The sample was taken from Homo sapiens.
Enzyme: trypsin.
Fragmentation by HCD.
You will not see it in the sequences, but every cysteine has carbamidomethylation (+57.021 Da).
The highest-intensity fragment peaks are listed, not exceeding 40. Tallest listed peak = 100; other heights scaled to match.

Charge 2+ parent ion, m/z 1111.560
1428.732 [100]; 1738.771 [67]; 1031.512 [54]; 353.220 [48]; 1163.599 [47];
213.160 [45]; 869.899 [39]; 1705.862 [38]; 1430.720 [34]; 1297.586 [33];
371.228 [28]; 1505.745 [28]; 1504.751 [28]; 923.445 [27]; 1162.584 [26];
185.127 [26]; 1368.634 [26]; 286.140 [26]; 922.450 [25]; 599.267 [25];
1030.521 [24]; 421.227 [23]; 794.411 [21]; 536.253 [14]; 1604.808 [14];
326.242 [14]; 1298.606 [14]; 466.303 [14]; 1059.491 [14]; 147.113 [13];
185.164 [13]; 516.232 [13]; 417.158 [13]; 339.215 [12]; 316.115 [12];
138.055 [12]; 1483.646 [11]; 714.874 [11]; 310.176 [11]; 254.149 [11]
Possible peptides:
1. AEDTVTVEN(deam)VLKQNELQYK	75%
2. AEDTVTVENVLKQ(deam)NELQYK	15%
Taxon: Homo sapiens | Measured neutral mass: 2221.105 Da
Fragment annotation for the leading candidate: 1428.73 is b13, 922.45 is y7, 599.27 is b6-H2O, 794.41 is y6, 1059.49 is b10, 147.11 is y1, 516.23 is b5, 417.16 is b4, 316.12 is b3, 714.87 is b13^2, 310.18 is y2